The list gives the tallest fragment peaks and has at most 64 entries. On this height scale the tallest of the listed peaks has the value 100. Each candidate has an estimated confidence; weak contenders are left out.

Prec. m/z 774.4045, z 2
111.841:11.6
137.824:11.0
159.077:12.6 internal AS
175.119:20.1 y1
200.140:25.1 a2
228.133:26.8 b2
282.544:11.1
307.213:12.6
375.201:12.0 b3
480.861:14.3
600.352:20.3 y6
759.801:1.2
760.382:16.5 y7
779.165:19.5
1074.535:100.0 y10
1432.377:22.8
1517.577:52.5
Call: NIFVNSIC(+57.02)PVAASR (confidence 0.90)
Formula: C67H110N20O20S
Error: +1.2 ppm
Explained intensity: 60%
Bonds covered: 6 of 13
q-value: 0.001
Protein's organism: Paramecium tetraurelia
Measured neutral mass: 1546.794 Da
Order not fixed by the main ion series: N1-I2, N5-I7, P9-S13

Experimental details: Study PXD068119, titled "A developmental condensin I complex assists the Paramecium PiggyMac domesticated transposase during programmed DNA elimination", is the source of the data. Origin (species): Paramecium tetraurelia. Digestion enzyme: trypsin. Spectrometer: timsTOF Pro 2.